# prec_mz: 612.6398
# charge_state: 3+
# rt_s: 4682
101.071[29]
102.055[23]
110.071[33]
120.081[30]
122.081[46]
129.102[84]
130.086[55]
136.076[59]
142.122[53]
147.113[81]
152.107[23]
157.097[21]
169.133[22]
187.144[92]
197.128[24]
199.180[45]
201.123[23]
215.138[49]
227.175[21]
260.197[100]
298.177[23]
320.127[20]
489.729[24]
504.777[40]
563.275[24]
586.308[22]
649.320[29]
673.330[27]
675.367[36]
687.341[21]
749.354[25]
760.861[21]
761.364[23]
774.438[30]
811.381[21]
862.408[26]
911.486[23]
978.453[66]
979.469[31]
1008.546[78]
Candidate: LTTM(ox)AMYPHVTQADLK
Match confidence: likely
Not ruled out: LTTMAM(ox)YPHVTQADLK (long shot)
These differ only in where the modification sits.
Protein match: Mitochondrial Rho GTPase 1 (RHOT1, Q8IXI2) | Position in protein: 573-588 | Protein's organism: Homo sapiens | Precursor neutral mass: 1834.898 Da
Fragment annotation, assuming the first: 101.071 imm Q | 110.071 imm H | 129.102 y1-H2O | 130.086 y1-NH3 | 136.076 imm Y | 147.113 y1 | 187.144 a2 | 197.128 b2-H2O | 201.123 internal VT | 215.138 b2 | 260.197 y2 | 298.177 b3-H2O | 320.127 internal TM(ox)A | 504.777 y9++ | 586.308 y10++ | 675.367 y6 | 687.341 y12++ | 760.861 y13++ | 761.364 y13++ M+1 | 774.438 y7 | 811.381 y14++ | 911.486 y8 | 1008.546 y9

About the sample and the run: Biological source: Homo sapiens. Conditions of this sample: method: Q Exactive, LC-MS/MS. Proteins were cut into peptides with trypsin. Fragmentation method: HCD.